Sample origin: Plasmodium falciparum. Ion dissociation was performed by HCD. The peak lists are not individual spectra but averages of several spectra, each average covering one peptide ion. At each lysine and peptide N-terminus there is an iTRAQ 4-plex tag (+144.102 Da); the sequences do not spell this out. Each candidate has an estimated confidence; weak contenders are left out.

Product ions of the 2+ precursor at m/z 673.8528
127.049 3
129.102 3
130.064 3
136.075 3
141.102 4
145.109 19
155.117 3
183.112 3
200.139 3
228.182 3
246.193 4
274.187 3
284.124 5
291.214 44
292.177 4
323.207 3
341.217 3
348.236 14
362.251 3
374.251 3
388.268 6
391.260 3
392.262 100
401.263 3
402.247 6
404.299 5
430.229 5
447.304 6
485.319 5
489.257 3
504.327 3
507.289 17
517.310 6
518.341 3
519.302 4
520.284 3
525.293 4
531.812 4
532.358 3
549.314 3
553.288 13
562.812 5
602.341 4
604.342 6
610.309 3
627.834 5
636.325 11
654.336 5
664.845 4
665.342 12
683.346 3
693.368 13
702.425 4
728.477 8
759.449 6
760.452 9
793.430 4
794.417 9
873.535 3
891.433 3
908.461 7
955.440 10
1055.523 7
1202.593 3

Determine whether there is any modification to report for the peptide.
No modifications to list.

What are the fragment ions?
[(291.214, "y1 +K"), (392.262, "y2 +T"), (507.289, "y3 +D"), (693.368, "y4 +W"), (794.417, "y5 +T"), (908.461, "y6 +N"), (1055.523, "y7 +F"), (292.177, "b1 +F"), (553.288, "b3 +FN"), (654.336, "b4 +T"), (955.440, "b6 +WD"), (274.187, "y1-17"), (374.251, "y2-18"), (891.433, "y6-17"), (636.325, "b4-18"), (525.293, "a3"), (664.845, "p-18^2+"), (665.342, "p-17^2+"), (145.109, "intact tag")]

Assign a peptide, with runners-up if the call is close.
1. FFNTWDTK (near certain)

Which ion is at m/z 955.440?
The identity of the m/z 955.440 peak is b6: the first 6 residues (FFNTWD), charge 1+.

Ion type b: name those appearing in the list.
b1, b3, b4 and b6.

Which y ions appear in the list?
y1, y2, y3, y4, y5, y6 and y7.